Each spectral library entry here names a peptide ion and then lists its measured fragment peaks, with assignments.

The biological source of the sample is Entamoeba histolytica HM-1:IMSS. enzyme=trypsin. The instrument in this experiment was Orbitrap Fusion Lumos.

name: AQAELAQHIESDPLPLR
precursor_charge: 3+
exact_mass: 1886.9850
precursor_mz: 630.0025
peak_mz: [155.08, 158.09, 166.05, 172.11, 173.13, 175.12, 183.08, 185.09, 200.10, 201.09, 201.12, 215.14, 226.08, 232.14, 243.11, 244.21, 261.16, 271.14, 280.17, 298.18, 300.20, 314.17, 315.19, 337.16, 368.23, 369.25, 370.25, 374.24, 385.21, 385.26, 397.24, 398.25, 440.26, 520.79, 569.35, 574.35, 582.25, 588.82, 595.39, 599.37, 611.37, 612.35, 644.34, 650.32, 688.36, 744.91, 763.41, 797.45, 801.43, 801.47, 802.46, 809.43, 844.95, 900.47, 914.53, 926.49, 930.53, 1015.57, 1039.58, 1041.56, 1058.59, 1094.51, 1176.64, 1304.69]
h: [6, 5, 10, 7, 27, 40, 31, 11, 53, 8, 9, 5, 6, 5, 8, 21, 12, 10, 8, 16, 8, 9, 7, 5, 8, 5, 9, 5, 6, 16, 8, 18, 5, 6, 11, 8, 6, 16, 100, 7, 53, 56, 5, 12, 9, 9, 5, 10, 5, 5, 4, 8, 25, 6, 6, 29, 8, 7, 22, 8, 6, 17, 18, 6]
ann: [null, "y1-NH3", null, "a2", null, "y1", "b2-NH3", null, "b2", "internal AE", null, null, null, null, null, null, null, "b3", null, null, null, null, null, "internal AQH", "y3-NH3", null, null, null, "internal AELA", "y3", null, null, null, null, null, null, null, "y10^2", "y5", null, null, null, "y11-NH3^2", null, "y12^2", "y13^2", null, "y7", null, null, null, "y14^2", "y15^2", "y16-NH3^2", null, "y8", null, null, "y9", null, null, null, "y10", "y11"]
Chance of being right: 99%

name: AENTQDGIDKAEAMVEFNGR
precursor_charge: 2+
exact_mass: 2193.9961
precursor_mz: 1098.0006
peak_mz: [173.09, 175.12, 188.10, 198.09, 201.09, 216.10, 232.14, 244.09, 244.21, 300.20, 315.13, 327.13, 346.18, 398.17, 416.18, 433.20, 459.18, 493.25, 526.23, 544.24, 622.29, 641.25, 642.24, 659.26, 699.26, 716.28, 721.36, 768.88, 801.37, 812.34, 826.39, 829.37, 852.40, 881.91, 890.42, 890.92, 919.43, 923.44, 940.94, 944.39, 989.45, 997.96, 1034.48, 1052.48, 1072.49, 1076.02, 1080.49, 1089.00, 1089.50, 1123.52, 1143.52, 1251.61, 1272.57, 1343.60, 1349.62, 1366.64, 1479.72, 1536.75, 1573.71, 1634.76, 1651.77, 1656.77, 1762.81, 1779.83]
h: [10, 15, 8, 8, 23, 16, 19, 8, 29, 11, 21, 9, 22, 18, 25, 9, 11, 49, 9, 9, 58, 8, 9, 21, 12, 8, 39, 23, 7, 11, 10, 9, 37, 13, 7, 9, 10, 62, 20, 9, 11, 29, 10, 65, 8, 9, 15, 33, 64, 97, 17, 66, 16, 9, 7, 100, 16, 82, 7, 9, 51, 8, 9, 13]
ann: ["a2", "y1", "internal NT-CO", "internal NT-H2O", "b2", "internal NT", "y2", "internal EN", null, null, "b3", null, "y3", "b4-H2O", "b4", null, "internal NTQD", "y4", "b5-H2O", "b5", "y5", "b6-H2O", "b6-NH3", "b6", "b7-NH3", "b7", "y6", "y14^2", "a8", "b8-NH3", "y15^2", "b8", "y7", "y16-NH3^2", "y16^2", "y16^2 iso1", null, "y8", "y17^2", "b9", "y18-NH3^2", "y18^2", "y9-H2O", "y9", "b10", null, null, "precursor-H2O^2", "precursor-NH3^2", "y10", "b11", "y11", "b12", "b13", "y12-NH3", "y12", "y13", "y14", "b15", null, "y15", null, "y16-NH3", "y16"]
Chance of being right: 90%

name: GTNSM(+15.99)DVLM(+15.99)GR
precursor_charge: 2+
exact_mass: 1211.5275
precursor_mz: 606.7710
peak_mz: [129.10, 130.07, 130.09, 131.08, 136.08, 141.07, 147.11, 149.04, 158.09, 159.08, 159.09, 167.06, 174.09, 175.12, 186.12, 189.09, 202.08, 204.13, 217.08, 221.08, 225.04, 232.14, 239.10, 244.11, 244.21, 255.11, 262.12, 295.10, 299.06, 315.18, 342.14, 345.19, 355.18, 360.15, 372.20, 373.19, 379.18, 390.21, 403.16, 428.26, 436.23, 460.18, 492.26, 501.24, 519.26, 527.33, 543.29, 557.25, 588.28, 591.33, 642.36, 706.35, 725.40, 789.39, 812.43, 853.39, 858.42, 876.42, 926.46, 940.42, 950.40, 973.44, 990.47, 1012.49]
h: [14, 3, 4, 6, 3, 7, 16, 4, 2, 6, 59, 5, 3, 8, 6, 6, 3, 60, 14, 10, 13, 13, 11, 4, 4, 5, 3, 4, 5, 5, 3, 2, 3, 3, 4, 6, 12, 100, 8, 10, 6, 14, 25, 2, 4, 7, 5, 4, 5, 10, 12, 22, 3, 10, 7, 7, 3, 13, 2, 8, 3, 3, 4, 3]
ann: [null, null, null, "a2", null, "b2-H2O", null, null, "y1-NH3", "b2", null, null, null, "y1", null, null, null, null, null, null, null, "y2", null, null, null, "b3-H2O", null, null, null, "y3-CH4SO", "b4-H2O", null, null, "b4", null, null, "y3", null, null, "y4-CH4SO", null, null, "y4", null, null, "y5-CH4SO", null, null, null, "y5", "y6-CH4SO", "y6", null, "y7-CH4SO", null, "y7", null, "y8-CH4SO", null, "y8", null, null, "y9-CH4SO", null]
Chance of being right: 99%

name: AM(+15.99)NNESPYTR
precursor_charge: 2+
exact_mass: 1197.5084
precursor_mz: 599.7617
peak_mz: [127.09, 129.10, 138.05, 138.06, 143.00, 147.11, 155.08, 156.91, 172.11, 175.12, 179.97, 186.87, 192.93, 202.05, 219.08, 226.08, 229.09, 244.17, 244.21, 254.87, 261.12, 269.12, 276.17, 358.14, 359.10, 360.07, 405.73, 410.51, 411.92, 504.07, 536.28, 542.23, 550.74, 555.73, 559.25, 567.76, 605.31, 623.31, 734.35, 752.35, 787.84, 849.37, 866.40, 946.40, 963.41, 980.44, 1138.45]
h: [9, 4, 100, 6, 4, 4, 16, 3, 4, 18, 4, 4, 4, 26, 24, 3, 6, 11, 8, 4, 4, 6, 5, 4, 7, 4, 4, 4, 4, 4, 57, 4, 4, 5, 11, 25, 5, 66, 5, 28, 4, 6, 30, 5, 24, 92, 6]
ann: [null, null, null, null, null, null, "b2-CH4SO", null, null, "y1", null, null, null, null, "b2", null, "internal NN", null, null, null, "internal PY", "b3-CH4SO", "y2", "internal NNE", null, null, null, null, null, null, "y4", null, null, "y9-NH3^2", null, "precursor-CH4SO^2", "y5-H2O", "y5", "y6-H2O", "y6", null, "y7-NH3", "y7", null, "y8-NH3", "y8", null]
Chance of being right: 99%

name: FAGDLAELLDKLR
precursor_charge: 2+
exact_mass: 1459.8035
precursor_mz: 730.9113
peak_mz: [166.06, 169.10, 173.13, 175.12, 183.15, 186.12, 191.12, 199.18, 200.14, 201.12, 213.09, 214.12, 215.10, 215.14, 218.15, 219.11, 227.07, 228.13, 229.12, 242.11, 243.13, 244.09, 244.21, 261.16, 267.12, 276.13, 286.14, 289.19, 300.20, 327.20, 328.19, 329.18, 348.16, 357.18, 391.16, 402.27, 416.30, 426.24, 428.22, 459.22, 470.26, 479.29, 531.32, 535.83, 556.35, 613.37, 621.86, 644.41, 646.34, 657.38, 757.49, 775.38, 852.42, 860.92, 874.45, 886.54, 910.45, 957.57, 967.47, 1070.66, 1095.54, 1185.68, 1242.70, 1313.74]
h: [12, 9, 15, 34, 8, 38, 55, 16, 11, 22, 9, 21, 11, 12, 13, 34, 11, 10, 17, 8, 11, 15, 42, 10, 8, 15, 11, 15, 14, 8, 10, 13, 8, 17, 34, 9, 30, 9, 8, 8, 8, 9, 22, 17, 8, 8, 36, 18, 10, 11, 42, 26, 9, 12, 9, 61, 9, 100, 18, 31, 9, 21, 49, 10]
ann: [null, null, null, "y1", null, null, "a2", null, null, "internal DL-CO", null, null, null, "internal EL-CO", null, "b2", null, null, "internal DL", null, "internal EL", "internal AGD", null, null, null, "b3", "internal GDL", null, null, null, null, null, null, "internal AGDL", "b4", null, "y3", null, null, null, null, "y8^2", "y4", "y9^2", null, null, "y11^2", "y5", null, "y12^2", "y6", null, null, null, null, "y7", null, "y8", null, "y9", null, "y10", "y11", "y12"]
Chance of being right: 99%

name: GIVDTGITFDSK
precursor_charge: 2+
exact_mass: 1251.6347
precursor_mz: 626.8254
peak_mz: [130.09, 133.04, 136.08, 143.12, 147.11, 157.10, 169.10, 169.13, 171.11, 175.12, 185.16, 187.11, 197.13, 199.11, 199.18, 215.10, 227.10, 232.07, 234.14, 244.21, 246.18, 289.13, 290.12, 300.20, 307.14, 331.14, 345.16, 349.17, 353.22, 381.21, 392.20, 401.67, 406.21, 425.24, 436.18, 450.18, 458.70, 477.25, 496.24, 501.24, 515.24, 550.78, 593.61, 593.95, 597.29, 637.28, 663.33, 705.35, 739.44, 750.36, 760.39, 762.86, 767.39, 776.86, 841.39, 845.47, 868.44, 889.91, 916.38, 965.45, 983.47, 1029.47, 1082.53, 1142.55]
h: [19, 15, 23, 48, 29, 6, 6, 11, 25, 8, 5, 6, 10, 14, 7, 6, 10, 6, 13, 100, 7, 7, 6, 17, 52, 7, 5, 7, 6, 14, 24, 5, 10, 7, 6, 6, 20, 10, 8, 27, 17, 6, 10, 10, 16, 27, 6, 7, 13, 28, 10, 6, 12, 8, 9, 7, 16, 12, 6, 6, 22, 6, 13, 5]
ann: ["y1-NH3", null, null, "a2", "y1", null, null, null, "b2", null, null, null, null, null, null, null, null, null, "y2", null, null, null, null, null, null, null, null, "y3", null, null, null, null, null, null, null, null, null, null, "y4", null, null, null, null, null, "y5", null, null, null, null, "y7-NH3", null, null, "y7", null, null, null, "y8", null, null, "y9-H2O", "y9", null, "y10", null]
Chance of being right: 99%